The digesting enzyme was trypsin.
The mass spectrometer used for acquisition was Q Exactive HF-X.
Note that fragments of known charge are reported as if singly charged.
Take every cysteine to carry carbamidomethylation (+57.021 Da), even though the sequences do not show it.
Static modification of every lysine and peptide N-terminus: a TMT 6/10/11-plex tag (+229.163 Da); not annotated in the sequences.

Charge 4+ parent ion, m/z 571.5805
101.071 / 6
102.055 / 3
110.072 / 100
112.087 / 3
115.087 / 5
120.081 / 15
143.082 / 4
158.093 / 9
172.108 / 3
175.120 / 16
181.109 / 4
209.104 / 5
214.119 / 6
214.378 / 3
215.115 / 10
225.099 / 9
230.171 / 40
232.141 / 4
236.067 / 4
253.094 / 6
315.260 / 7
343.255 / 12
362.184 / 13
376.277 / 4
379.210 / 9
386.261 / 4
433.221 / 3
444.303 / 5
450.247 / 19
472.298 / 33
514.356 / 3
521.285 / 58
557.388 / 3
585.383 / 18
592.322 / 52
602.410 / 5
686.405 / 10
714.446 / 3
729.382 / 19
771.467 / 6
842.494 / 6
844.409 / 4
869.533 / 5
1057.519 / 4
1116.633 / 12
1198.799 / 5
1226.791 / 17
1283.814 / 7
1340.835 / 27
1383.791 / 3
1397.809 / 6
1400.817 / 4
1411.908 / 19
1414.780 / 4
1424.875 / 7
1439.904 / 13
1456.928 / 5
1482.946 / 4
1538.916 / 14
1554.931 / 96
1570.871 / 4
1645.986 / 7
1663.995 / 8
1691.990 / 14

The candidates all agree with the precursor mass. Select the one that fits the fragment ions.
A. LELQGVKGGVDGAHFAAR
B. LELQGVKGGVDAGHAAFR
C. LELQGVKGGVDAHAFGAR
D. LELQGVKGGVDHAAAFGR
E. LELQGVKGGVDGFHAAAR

Answer: D

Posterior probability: 99%
Identified fragments:
175.120	y1
232.141	y2
379.210	y3
450.247	y4
521.285	y5
592.322	y6
729.382	y7
844.409	y8
1057.519	y11
1414.780	y12
1570.871	y14
343.255	b1
472.298	b2
585.383	b3
869.533	b6
1226.791	b7
1283.814	b8
1340.835	b9
1439.904	b10
1554.931	b11
1691.990	b12
158.093	y1-NH3
215.115	y2-NH3
362.184	y3-NH3
433.221	y4-NH3
315.260	a1
444.303	a2
557.388	a3
1198.799	a7
1411.908	a10
1663.995	a12
115.087	internal-AA-CO
143.082	internal-AA
181.109	internal-HA-CO
209.104	internal-HA
214.119	internal-GGV
225.099	internal-DH-CO
253.094	internal-DH
514.356	internal-GVK
101.071	immonium Q
102.055	immonium E
110.072	immonium H
112.087	immonium R-NH3
120.081	immonium F
230.171	cleaved tag